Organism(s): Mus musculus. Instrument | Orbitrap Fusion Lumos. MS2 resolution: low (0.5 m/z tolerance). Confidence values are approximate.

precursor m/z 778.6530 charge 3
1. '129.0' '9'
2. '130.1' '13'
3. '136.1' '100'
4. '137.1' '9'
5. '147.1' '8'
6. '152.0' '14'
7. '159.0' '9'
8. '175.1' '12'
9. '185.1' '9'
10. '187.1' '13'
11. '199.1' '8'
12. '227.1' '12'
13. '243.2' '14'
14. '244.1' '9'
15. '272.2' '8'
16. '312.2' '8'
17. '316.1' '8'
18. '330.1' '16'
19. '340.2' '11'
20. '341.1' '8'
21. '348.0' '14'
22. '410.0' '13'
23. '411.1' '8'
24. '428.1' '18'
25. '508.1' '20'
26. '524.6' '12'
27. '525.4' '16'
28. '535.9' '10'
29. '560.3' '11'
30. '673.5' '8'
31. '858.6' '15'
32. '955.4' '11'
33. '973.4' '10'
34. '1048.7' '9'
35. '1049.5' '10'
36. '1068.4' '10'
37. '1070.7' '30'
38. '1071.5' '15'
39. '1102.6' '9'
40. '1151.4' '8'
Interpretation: RDS[Phospho]S[Phospho]DDWEIPDGQITVGQR
Match confidence: confident
Modified residues: phosphorylation on S3 and phosphorylation on S4; Mass error: +0.4 ppm; Share of listed intensity explained: 52%; Protein: Serine/threonine-protein kinase B-raf (Braf, P28028); Taxon: Mus musculus; Neutral mass: 2332.937 Da
Fragment annotation:
1. '129.0' '9' = a1
2. '130.1' '13' = n/a
3. '136.1' '100' = b2++
4. '137.1' '9' = n/a
5. '147.1' '8' = n/a
6. '152.0' '14' = y2++
7. '159.0' '9' = immonium W
8. '175.1' '12' = y1
9. '185.1' '9' = n/a
10. '187.1' '13' = n/a
11. '199.1' '8' = n/a
12. '227.1' '12' = n/a
13. '243.2' '14' = n/a
14. '244.1' '9' = n/a
15. '272.2' '8' = b2
16. '312.2' '8' = b5-H3PO4++
17. '316.1' '8' = n/a
18. '330.1' '16' = n/a
19. '340.2' '11' = n/a
20. '341.1' '8' = n/a
21. '348.0' '14' = n/a
22. '410.0' '13' = n/a
23. '411.1' '8' = n/a
24. '428.1' '18' = n/a
25. '508.1' '20' = b4-H3PO4
26. '524.6' '12' = n/a
27. '525.4' '16' = n/a
28. '535.9' '10' = y10++
29. '560.3' '11' = y5
30. '673.5' '8' = y6
31. '858.6' '15' = y8
32. '955.4' '11' = n/a
33. '973.4' '10' = y9
34. '1048.7' '9' = n/a
35. '1049.5' '10' = n/a
36. '1068.4' '10' = n/a
37. '1070.7' '30' = y10
38. '1071.5' '15' = y10 isotope
39. '1102.6' '9' = n/a
40. '1151.4' '8' = b8